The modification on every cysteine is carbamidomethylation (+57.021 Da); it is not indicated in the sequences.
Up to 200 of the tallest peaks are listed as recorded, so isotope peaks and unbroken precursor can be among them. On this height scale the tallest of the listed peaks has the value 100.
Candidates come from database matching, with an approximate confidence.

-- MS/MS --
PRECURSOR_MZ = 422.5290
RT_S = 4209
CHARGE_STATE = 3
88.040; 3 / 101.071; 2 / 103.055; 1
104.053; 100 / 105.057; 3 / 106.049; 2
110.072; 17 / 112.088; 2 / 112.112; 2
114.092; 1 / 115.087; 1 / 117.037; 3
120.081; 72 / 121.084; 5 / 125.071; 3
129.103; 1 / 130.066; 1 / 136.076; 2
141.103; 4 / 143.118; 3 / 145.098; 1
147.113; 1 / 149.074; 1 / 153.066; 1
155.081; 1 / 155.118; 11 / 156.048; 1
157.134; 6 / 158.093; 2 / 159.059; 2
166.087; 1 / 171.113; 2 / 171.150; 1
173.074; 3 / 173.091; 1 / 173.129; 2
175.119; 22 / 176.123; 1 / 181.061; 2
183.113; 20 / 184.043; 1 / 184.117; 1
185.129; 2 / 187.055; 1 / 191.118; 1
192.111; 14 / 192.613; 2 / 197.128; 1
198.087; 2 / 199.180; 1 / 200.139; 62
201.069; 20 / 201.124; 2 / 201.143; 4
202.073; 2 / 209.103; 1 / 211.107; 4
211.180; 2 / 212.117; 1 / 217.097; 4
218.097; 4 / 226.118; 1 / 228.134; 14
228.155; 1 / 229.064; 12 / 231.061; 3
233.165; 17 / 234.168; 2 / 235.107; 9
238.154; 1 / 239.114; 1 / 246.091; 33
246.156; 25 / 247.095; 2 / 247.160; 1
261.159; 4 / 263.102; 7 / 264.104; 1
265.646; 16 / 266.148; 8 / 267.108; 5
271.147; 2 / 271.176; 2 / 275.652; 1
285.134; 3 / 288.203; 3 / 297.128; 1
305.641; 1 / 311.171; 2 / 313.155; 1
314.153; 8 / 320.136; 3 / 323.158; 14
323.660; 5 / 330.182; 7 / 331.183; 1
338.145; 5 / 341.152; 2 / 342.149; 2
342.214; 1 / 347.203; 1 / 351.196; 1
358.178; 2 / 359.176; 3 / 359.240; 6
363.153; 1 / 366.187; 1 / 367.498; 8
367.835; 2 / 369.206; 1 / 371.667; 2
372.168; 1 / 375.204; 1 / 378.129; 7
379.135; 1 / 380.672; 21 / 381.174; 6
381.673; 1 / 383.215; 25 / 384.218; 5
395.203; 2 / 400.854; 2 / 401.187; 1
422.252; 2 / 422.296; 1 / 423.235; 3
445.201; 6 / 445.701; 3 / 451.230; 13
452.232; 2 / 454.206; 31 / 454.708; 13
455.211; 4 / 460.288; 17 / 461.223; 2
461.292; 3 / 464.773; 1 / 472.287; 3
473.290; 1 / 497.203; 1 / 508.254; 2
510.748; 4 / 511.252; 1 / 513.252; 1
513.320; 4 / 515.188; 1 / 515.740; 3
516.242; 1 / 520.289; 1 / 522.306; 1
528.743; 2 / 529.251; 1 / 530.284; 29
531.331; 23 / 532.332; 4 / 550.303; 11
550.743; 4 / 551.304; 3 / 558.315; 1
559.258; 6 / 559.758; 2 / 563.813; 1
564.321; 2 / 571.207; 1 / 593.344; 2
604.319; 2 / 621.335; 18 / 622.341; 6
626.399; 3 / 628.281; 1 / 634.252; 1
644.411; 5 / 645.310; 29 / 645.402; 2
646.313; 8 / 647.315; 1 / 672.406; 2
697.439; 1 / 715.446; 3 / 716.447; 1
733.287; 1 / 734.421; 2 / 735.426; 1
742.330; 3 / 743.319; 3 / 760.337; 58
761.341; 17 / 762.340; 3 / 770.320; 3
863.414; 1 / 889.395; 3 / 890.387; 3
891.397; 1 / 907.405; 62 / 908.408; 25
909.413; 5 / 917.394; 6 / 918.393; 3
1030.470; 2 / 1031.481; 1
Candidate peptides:
  MNIFDDFHAR (high)
Calculated mass: 1264.5659 Da; Precursor error: -0.6 ppm; Bond coverage: 8 of 9; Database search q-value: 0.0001; Precursor neutral mass: 1264.565 Da
Peak assignments: 88.040: immonium D, 104.053: immonium M, 105.057: immonium M 13C, 110.072: immonium H, 112.088: immonium R-17, 120.081: immonium F, 121.084: immonium F 13C, 158.093: y(1)-17, 175.119: y(1), 176.123: y(1) 13C, 192.111: y(3)(2+), 192.613: y(3)(2+) 13C, 200.139: int. NI-28, 201.143: int. NI-28 13C, 209.103: int. HA, 218.097: a(2), 228.134: int. NI, 229.064: b(2)-17, 231.061: int. DD, 233.165: int. IF-28, 234.168: int. IF-28 13C, 235.107: int. FD-28, 246.091: b(2), 246.156: y(2), 247.095: b(2) 13C, 247.160: y(2) 13C, 261.159: int. IF, 263.102: int. FD, 264.104: int. FD 13C, 265.646: y(4)(2+), 266.148: y(4)(2+) 13C, 285.134: int. FH, 314.153: y(5)-18(2+), 323.158: y(5)(2+), 323.660: y(5)(2+) 13C, 342.149: b(3)-17, 359.176: b(3), 366.187: y(3)-17, 371.667: y(6)-18(2+), 372.168: y(6)-18(2+) 13C, 375.204: int. NIF, 378.129: int. FDD, 379.135: int. FDD 13C, 380.672: y(6)(2+), 381.174: y(6)(2+) 13C, 381.673: y(6)(2+) 13C2, 383.215: y(3), 384.218: y(3) 13C, 445.201: y(7)-18(2+), 445.701: y(7)-18(2+) 13C, 454.206: y(7)(2+), 454.708: y(7)(2+) 13C, 455.211: y(7)(2+) 13C2, 510.748: y(8)(2+), 511.252: y(8)(2+) 13C, 513.252: y(4)-17, 515.188: int. DDFH, 530.284: y(4), 559.258: y(9)-17(2+), 559.758: y(9)-17(2+) 13C, 628.281: y(5)-17, 645.310: y(5), 646.313: y(5) 13C, 647.315: y(5) 13C2, 742.330: y(6)-18, 760.337: y(6), 761.341: y(6) 13C, 762.340: y(6) 13C2, 889.395: y(7)-18, 890.387: y(7)-17, 891.397: y(7)-17 13C, 907.405: y(7), 908.408: y(7) 13C, 909.413: y(7) 13C2

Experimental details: Taxonomy: Methylocystis hydrogenophila. Protease used: trypsin. Instrument | Q Exactive.